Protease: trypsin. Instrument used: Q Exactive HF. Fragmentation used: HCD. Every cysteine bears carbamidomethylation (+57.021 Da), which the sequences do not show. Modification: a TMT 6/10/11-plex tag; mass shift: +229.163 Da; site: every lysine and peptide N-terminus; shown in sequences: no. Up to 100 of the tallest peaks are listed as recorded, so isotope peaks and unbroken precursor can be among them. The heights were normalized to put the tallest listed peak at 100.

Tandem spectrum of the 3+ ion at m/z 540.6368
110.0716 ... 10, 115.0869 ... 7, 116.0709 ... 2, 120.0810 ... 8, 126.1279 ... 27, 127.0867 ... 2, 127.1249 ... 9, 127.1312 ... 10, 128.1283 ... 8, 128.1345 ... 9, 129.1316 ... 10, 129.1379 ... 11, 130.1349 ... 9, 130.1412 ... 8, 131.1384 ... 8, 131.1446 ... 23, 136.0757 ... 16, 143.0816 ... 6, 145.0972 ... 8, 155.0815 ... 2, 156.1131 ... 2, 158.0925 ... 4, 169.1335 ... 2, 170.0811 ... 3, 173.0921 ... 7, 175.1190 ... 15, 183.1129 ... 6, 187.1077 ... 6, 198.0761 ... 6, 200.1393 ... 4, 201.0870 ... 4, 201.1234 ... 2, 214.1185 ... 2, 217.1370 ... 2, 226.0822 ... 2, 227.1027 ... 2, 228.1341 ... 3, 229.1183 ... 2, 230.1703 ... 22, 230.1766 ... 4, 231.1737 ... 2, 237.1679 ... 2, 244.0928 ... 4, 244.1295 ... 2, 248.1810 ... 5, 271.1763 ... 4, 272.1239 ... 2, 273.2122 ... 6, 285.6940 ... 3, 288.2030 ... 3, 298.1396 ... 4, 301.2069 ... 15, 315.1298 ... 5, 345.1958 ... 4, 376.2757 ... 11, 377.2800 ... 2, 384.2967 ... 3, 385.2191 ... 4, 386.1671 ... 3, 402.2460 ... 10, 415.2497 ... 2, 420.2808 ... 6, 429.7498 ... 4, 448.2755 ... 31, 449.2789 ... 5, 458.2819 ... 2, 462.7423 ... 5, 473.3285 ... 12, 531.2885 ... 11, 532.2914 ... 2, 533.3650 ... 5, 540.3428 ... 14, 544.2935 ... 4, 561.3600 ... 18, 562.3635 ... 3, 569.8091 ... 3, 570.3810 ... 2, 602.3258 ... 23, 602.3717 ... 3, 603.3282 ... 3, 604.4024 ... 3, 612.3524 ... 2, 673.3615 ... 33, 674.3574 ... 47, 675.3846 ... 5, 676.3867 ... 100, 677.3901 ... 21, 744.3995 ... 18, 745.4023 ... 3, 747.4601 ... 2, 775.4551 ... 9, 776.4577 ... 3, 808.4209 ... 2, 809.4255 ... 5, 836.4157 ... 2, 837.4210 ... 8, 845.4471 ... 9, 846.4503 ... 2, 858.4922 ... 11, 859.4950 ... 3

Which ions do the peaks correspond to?
175.1190	y1 +R
288.2030	y2 +I
402.2460	y3 +N
531.2885	y4 +E
602.3258	y5 +A
673.3615	y6 +A
744.3995	y7 +A
845.4471	y8 +T
301.2069	b1 +A
448.2755	b2 +F
561.3600	b3 +I
676.3867	b4 +D
775.4551	b5 +V
158.0925	y1-NH3
271.1763	y2-NH3
385.2191	y3-NH3
858.4922	b6-H2O
273.2122	a1
420.2808	a2
533.3650	a3
747.4601	a5
115.0869	int AA-CO
143.0816	int AA
145.0972	int TA-CO
155.0815	int TA-H2O
173.0921	int TA
183.1129	int VT-H2O
200.1393	int NI-CO
201.0870	int AE
201.1234	int VT
214.1185	int AAA
226.0822	int EN-H2O
228.1341	int NI
229.1183	int ID
244.0928	int EN
244.1295	int TAA
272.1239	int AAE
315.1298	int AEN
386.1671	int AAEN
120.0810	Imm-F
230.1703	tag ion
126.1279	tag reporter
127.1249	tag reporter
127.1312	tag reporter
128.1283	tag reporter
128.1345	tag reporter
129.1316	tag reporter
129.1379	tag reporter
130.1349	tag reporter
130.1412	tag reporter
131.1384	tag reporter
131.1446	tag reporter
231.1737	tag ion+i
449.2789	b2+i
532.2914	y4+i
562.3635	b3+i
603.3282	y5+i
677.3901	b4+i
745.4023	y7+i
776.4577	b5+i
846.4503	y8+i
859.4950	b6-H2O+i

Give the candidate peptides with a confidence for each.
- AFIDVTAAAENIR: high, 99%

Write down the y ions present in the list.
y1, y2, y3, y4, y5, y6, y7 and y8.

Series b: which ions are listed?
b1, b2, b3, b4 and b5.